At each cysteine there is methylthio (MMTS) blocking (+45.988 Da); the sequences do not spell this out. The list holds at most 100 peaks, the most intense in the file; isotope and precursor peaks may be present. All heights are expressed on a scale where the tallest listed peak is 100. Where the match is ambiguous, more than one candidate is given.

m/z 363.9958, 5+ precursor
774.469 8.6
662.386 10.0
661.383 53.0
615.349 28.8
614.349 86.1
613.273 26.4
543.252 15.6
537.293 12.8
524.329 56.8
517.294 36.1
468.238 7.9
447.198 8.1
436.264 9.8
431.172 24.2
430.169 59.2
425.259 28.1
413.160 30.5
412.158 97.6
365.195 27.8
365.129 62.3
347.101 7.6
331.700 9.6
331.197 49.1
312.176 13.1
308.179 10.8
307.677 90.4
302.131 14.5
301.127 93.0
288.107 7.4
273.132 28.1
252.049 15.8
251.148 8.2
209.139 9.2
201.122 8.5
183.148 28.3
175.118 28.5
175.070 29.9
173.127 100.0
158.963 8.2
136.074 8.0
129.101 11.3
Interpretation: HYEISIDSPIHVLHR
Confidence: very strong
Modified residues: none; Chemical formula: C82H126N24O23; Backbone bonds with an ion: 11 of 14; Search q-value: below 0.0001; Measured neutral mass: 1814.943 Da; Residues whose order the peaks leave open: H1-Y2, S5-I6, D7-S8
Fragment matches:
  175.118 y1
  312.176 y2
  425.259 y3
  524.329 y4
  661.383 y5
  331.197 y5++
  774.469 y6
  436.264 y7++
  537.293 y9++
  301.127 b2
  430.169 b3
  543.252 b4
  412.158 b3-H2O
  273.132 a2
  173.127 int IS-CO
  201.122 int IS
  251.148 int IH
  136.074 imm. Y
  302.131 b2 isotope
  331.700 y5++ isotope
  413.160 b3-H2O isotope
  431.172 b3 isotope
  662.386 y5 isotope

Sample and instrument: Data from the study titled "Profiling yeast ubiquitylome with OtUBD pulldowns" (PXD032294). The sample analysed here came from Saccharomyces cerevisiae. Sample details: material: whole cell lysate, affinity pulldown eluate; medium: YPD; time: mid-exponential phase. The digest was prepared with trypsin. Run on Q Exactive.